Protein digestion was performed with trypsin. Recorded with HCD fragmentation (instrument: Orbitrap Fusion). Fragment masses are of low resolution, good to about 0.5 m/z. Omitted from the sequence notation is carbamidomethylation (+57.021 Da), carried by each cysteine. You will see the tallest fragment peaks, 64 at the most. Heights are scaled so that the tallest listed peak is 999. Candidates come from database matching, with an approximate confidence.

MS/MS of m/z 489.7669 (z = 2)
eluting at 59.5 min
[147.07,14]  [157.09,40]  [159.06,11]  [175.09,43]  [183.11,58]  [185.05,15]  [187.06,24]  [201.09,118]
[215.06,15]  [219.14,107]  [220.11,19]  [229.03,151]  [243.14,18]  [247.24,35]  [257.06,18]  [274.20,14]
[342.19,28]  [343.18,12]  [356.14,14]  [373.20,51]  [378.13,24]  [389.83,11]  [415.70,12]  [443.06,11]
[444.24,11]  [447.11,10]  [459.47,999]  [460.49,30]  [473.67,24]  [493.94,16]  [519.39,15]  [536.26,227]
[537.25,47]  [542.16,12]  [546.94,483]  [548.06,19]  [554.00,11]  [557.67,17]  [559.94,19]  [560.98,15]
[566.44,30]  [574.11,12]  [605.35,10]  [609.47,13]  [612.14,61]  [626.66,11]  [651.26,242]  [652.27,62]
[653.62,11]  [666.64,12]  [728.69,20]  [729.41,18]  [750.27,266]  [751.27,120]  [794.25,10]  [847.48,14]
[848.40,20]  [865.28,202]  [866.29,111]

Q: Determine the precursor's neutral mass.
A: Neutral mass = 2 × (m/z − 1.00728) = 977.519 Da.

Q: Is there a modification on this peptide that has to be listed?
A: No, none.

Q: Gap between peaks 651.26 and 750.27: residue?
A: Delta = 99.01; match: valine (V) (residue mass 99.07).

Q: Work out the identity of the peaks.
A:
mz,ion
175.09,y1+ +R
373.20,y3+ +VV
536.26,y4+ +Y
651.26,y5+ +D
750.27,y6+ +V
865.28,y7+ +D
229.03,b2+ +LD
157.09,y1-H2O+
201.09,a2+
537.25,y4+ iso1
652.27,y5+ iso1
751.27,y6+ iso1
866.29,y7+ iso1

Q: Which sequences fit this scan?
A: LDVDYVVR
Match confidence: confident
Other contenders: nothing close

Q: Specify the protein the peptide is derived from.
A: Protein translocase subunit SecA (secA, E8RK69), residues 299 to 306.